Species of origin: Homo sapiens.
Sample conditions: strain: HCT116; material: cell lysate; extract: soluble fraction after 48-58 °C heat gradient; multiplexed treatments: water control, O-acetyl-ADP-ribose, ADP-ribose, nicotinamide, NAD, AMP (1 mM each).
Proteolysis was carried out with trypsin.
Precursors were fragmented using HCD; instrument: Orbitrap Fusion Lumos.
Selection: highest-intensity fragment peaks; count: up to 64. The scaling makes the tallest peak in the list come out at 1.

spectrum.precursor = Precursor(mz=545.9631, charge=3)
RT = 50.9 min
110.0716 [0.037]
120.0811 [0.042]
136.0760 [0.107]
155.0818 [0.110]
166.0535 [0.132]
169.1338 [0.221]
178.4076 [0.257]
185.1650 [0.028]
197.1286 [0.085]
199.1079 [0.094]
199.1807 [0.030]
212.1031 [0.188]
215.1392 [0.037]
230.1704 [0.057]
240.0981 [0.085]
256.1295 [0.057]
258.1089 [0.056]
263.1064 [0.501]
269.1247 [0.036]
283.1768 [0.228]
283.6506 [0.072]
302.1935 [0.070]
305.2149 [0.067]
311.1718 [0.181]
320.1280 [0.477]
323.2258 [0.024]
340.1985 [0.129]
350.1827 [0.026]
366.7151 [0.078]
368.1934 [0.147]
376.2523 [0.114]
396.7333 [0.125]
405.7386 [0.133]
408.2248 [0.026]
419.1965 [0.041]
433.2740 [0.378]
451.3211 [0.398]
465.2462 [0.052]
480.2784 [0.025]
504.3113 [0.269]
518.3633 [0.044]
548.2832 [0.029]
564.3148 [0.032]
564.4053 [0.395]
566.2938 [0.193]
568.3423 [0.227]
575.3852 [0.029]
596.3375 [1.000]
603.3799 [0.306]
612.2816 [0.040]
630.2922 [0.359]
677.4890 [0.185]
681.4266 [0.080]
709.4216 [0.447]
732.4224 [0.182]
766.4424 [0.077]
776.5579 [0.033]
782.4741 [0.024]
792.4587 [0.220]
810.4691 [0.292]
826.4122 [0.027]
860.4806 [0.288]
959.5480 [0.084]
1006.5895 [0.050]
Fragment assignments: 166.05: y1 +M[+15.9949], 263.11: y2 +P, 320.13: y3 +G, 419.20: y4 +V, 630.29: y7 +PGG, 826.41: y9 +PV, 376.25: b1 +[+304.2071]-A, 433.27: b2 +G, 596.34: b3 +Y, 709.42: b4 +I, 810.47: b5 +T, 1006.59: b7 +PV, 199.11: y2-CH4SO, 256.13: y3-CH4SO, 566.29: y7-CH4SO, 792.46: b5-H2O, 568.34: a3, 681.43: a4, 782.47: a5, 155.08: PG internal, 169.13: PV-CO internal, 197.13: PV internal, 212.10: PGG internal, 215.14: IT internal, 311.17: VPGG internal, 368.19: PGGVG internal, 408.22: PVPGG internal, 465.25: PGGVGP internal, 136.08: immonium Y, 305.21: tag ion
Suggested sequence: [+304.2071]-AGYITPVPGGVGPM[+15.9949] - confident
Modifications: a TMTpro tag on the N-terminus and oxidation on M14
Chemical formula: C68[13C]7H119N15[15N]2O21S
Theoretical neutral mass: 1634.8663 Da
Error: +0.7 ppm
Bond coverage: 10 of 13
Protein's organism: Homo sapiens
Neutral mass: 1634.867 Da
Specificity: one end was not made by the enzyme